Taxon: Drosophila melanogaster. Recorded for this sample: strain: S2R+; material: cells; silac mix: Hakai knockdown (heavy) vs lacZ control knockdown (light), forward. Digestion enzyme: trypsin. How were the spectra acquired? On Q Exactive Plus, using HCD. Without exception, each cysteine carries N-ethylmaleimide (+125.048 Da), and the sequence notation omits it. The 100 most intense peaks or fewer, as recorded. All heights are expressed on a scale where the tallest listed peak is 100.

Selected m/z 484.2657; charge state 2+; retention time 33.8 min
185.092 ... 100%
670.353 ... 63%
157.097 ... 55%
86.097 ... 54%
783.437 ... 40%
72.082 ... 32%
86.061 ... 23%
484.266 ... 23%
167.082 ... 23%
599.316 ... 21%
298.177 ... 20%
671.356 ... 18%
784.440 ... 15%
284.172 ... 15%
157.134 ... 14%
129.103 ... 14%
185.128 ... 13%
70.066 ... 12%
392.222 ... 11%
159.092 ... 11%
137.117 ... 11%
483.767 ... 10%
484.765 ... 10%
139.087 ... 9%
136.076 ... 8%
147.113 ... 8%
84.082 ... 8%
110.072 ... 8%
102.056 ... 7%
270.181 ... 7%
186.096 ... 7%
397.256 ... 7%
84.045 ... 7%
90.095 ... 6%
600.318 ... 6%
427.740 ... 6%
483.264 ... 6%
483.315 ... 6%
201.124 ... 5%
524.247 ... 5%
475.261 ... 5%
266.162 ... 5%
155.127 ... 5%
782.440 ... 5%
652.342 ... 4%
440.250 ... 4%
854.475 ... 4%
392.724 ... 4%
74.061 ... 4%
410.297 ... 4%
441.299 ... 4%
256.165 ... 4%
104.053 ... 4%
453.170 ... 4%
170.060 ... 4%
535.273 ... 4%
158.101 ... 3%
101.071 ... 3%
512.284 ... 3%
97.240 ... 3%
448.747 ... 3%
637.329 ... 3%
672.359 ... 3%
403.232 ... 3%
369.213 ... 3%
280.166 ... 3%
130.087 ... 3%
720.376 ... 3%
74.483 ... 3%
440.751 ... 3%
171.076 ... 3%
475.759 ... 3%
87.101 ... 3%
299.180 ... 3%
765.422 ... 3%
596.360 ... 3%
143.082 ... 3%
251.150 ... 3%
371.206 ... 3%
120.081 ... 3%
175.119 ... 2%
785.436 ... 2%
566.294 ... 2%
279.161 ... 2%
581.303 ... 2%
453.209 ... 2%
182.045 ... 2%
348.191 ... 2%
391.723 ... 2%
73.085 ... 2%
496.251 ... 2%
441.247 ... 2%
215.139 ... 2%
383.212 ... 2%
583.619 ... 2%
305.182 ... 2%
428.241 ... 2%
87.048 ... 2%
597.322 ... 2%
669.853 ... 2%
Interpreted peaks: 147.113 (y1) | 284.172 (y2) | 397.256 (y3) | 512.284 (y4) | 599.316 (y5) | 670.353 (y6) | 783.437 (y7) | 392.222 (y7²⁺) | 854.475 (y8) | 427.740 (y8²⁺) | 185.092 (b2) | 298.177 (b3) | 369.213 (b4) | 129.103 (y1-H2O) | 130.087 (y1-NH3) | 266.162 (y2-H2O) | 581.303 (y5-H2O) | 652.342 (y6-H2O) | 765.422 (y7-H2O) | 167.082 (b2-H2O) | 280.166 (b3-H2O) | 86.061 (a1) | 157.097 (a2) | 270.181 (a3) | 475.261 (p-H2O²⁺) | 484.266 (p²⁺) | 157.134 (int AI-CO) | 185.128 (int AI) | 251.150 (int IH) | 256.165 (int AIA) | 453.209 (int SDIH) | 84.082 (imm(K-NH3)) | 86.097 (imm(L/I)) | 110.072 (imm(H)) | 87.101 (imm(L/I) M+1) | 158.101 (a2 M+1) | 186.096 (b2 M+1) | 299.180 (b3 M+1) | 392.724 (y7²⁺ M+1) | 428.241 (y8²⁺ M+1) | 475.759 (p-H2O²⁺ M+1) | 484.765 (p²⁺ M+1) | 600.318 (y5 M+1) | 671.356 (y6 M+1) | 672.359 (y6 M+2) | 784.440 (y7 M+1) | 785.436 (y7 M+2)
Best hit: [Acetyl]-AAIASDIHK
Certainty: 80%